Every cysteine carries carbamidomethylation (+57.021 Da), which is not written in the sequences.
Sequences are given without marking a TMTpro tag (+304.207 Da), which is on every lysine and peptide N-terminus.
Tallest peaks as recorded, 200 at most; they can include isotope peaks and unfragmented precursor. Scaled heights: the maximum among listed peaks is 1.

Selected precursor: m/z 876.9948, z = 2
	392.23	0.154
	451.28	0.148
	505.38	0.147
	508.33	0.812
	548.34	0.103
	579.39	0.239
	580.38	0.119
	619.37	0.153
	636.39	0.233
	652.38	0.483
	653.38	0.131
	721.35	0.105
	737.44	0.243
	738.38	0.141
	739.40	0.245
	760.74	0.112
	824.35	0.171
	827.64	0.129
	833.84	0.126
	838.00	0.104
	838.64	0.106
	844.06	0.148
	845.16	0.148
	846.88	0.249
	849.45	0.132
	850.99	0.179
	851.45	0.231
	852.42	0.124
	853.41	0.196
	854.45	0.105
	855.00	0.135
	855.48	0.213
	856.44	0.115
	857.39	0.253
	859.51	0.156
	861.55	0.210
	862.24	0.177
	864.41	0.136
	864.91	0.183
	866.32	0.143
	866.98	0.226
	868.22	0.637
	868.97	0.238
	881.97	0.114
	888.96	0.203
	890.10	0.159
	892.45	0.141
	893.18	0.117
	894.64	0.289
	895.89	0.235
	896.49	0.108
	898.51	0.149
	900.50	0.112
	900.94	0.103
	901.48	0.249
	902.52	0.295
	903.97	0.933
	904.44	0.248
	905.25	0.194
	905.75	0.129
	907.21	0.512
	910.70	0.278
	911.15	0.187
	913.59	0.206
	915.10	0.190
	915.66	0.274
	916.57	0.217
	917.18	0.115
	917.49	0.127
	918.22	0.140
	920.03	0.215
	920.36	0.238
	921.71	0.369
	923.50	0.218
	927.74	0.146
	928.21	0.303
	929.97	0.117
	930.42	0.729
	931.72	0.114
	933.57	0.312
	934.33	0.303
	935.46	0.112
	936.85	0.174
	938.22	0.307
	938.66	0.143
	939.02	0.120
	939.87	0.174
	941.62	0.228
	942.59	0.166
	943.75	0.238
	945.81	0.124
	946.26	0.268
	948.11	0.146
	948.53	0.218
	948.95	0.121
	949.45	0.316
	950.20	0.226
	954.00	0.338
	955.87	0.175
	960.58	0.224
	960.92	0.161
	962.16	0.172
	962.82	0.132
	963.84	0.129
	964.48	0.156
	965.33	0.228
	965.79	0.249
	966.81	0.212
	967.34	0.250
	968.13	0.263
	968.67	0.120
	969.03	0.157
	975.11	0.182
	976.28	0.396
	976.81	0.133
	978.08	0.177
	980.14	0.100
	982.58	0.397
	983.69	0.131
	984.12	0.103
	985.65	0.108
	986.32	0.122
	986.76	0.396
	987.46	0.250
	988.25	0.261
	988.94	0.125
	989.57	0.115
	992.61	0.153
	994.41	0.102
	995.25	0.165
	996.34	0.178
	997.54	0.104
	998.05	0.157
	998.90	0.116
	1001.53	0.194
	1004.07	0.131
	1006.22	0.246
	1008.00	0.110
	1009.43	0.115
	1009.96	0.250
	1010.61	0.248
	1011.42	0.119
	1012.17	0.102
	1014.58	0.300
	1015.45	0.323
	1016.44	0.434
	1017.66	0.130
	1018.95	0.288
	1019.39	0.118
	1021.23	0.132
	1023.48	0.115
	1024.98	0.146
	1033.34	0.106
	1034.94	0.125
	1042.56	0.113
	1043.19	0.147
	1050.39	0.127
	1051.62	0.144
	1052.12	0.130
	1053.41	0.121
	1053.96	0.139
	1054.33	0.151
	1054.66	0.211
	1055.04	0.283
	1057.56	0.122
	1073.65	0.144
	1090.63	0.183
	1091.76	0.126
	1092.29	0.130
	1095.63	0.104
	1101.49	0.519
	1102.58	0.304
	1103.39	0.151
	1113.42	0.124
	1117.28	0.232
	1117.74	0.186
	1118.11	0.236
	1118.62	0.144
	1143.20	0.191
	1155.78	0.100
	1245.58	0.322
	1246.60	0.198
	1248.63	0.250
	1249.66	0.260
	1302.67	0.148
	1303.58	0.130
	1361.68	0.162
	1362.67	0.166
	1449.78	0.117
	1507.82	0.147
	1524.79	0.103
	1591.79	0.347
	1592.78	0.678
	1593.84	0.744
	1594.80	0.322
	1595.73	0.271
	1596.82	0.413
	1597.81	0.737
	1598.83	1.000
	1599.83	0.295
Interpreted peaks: 451.28 = y1 +K, 508.33 = y2 +G, 636.39 = y3 +Q, 737.44 = y4 +T, 851.45 = y5 +N, 1014.58 = y6 +Y, 1101.49 = y7 +S, 1248.63 = y8 +F, 1361.68 = y9 +L, 392.23 = b1 +S, 652.38 = b3 +LF, 739.40 = b4 +S, 902.52 = b5 +Y, 1016.44 = b6 +N, 1245.58 = b8 +TQ, 1302.67 = b9 +G, 619.37 = y3-NH3, 721.35 = b4-H2O, 868.22 = prec-H2O++, 653.38 = b3 iso1, 738.38 = y4 iso1, 852.42 = y5 iso1, 1102.58 = y7 iso1, 1246.60 = b8 iso1, 1303.58 = b9 iso1, 1362.67 = y9 iso1
Likeliest peptide: SLFSYNTQGK (prob. 0.90)
Elemental formula: C67[13C]14H127N15[15N]4O23 | Bonds covered: 9 of 9 | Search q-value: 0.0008 | Protein: Pentraxin family member (APCS, F7H1V9) | Protein positions: 67-76

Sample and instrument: The specimen is from Macaca mulatta. Sample details: run type: fraction series; material: seminal fluid; mixed conditions: pre-THC, moderate THC, heavy THC and post-discontinuation samples plus pooled reference. The digesting enzyme was trypsin. Note that the instrument was Orbitrap Fusion. The fragment scans are low resolution (about ±0.5 m/z).